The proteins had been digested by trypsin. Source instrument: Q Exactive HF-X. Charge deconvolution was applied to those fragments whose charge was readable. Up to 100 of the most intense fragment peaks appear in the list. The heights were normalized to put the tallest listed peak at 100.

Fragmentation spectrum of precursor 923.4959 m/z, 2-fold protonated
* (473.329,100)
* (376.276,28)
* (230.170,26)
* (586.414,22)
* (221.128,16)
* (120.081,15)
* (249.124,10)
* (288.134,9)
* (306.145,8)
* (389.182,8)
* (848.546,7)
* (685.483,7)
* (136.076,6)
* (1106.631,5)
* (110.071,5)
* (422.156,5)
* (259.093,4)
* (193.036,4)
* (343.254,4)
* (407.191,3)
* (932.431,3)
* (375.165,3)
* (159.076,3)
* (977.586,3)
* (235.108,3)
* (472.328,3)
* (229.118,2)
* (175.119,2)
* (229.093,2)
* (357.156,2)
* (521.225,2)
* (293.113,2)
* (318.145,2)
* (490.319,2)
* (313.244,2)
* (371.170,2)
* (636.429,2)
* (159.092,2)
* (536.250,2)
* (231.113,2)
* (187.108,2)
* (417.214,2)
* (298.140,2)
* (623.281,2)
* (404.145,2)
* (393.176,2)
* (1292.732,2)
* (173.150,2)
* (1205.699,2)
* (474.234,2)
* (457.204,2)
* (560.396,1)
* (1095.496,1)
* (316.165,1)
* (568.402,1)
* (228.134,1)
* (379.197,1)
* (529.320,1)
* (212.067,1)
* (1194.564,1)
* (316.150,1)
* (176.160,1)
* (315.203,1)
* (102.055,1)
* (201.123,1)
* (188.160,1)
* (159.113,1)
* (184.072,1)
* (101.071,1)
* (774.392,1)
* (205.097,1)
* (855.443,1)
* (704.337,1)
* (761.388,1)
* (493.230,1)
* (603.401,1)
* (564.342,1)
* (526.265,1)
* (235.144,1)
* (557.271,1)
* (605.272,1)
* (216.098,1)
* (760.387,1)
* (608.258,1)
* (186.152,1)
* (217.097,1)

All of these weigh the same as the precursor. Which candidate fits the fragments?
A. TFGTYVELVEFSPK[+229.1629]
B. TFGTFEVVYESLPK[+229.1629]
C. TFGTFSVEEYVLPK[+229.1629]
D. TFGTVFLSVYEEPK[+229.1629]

The answer is TFGTFSVEEYVLPK[+229.1629], option C. Count the b and y ions that match: 5 for A, 7 for B, 12 for C and 5 for D.

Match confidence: high, 99%
Assignments:
376.276: y1+
473.329: y2+
586.414: y3+
685.483: y4+
848.546: y5+
977.586: y6+
1106.631: y7+
1205.699: y8+
1292.732: y9+
249.124: b2+
306.145: b3+
407.191: b4+
568.402: y3-H2O+
231.113: b2-H2O+
288.134: b3-H2O+
389.182: b4-H2O+
536.250: b5-H2O+
623.281: b6-H2O+
221.128: a2+
379.197: a4+
159.076: int. GT
159.113: int. SV-CO
187.108: int. SV
201.123: int. VE-CO
205.097: int. FG
217.097: int. FS-H2O
229.118: int. VE
235.108: int. FS
259.093: int. EE
293.113: int. EY
298.140: int. SVE-H2O
316.150: int. SVE
393.176: int. GTFS
404.145: int. EEY-H2O
422.156: int. EEY
521.225: int. VEEY
102.055: immonium E
120.081: immonium F
136.076: immonium Y
230.170: whole tag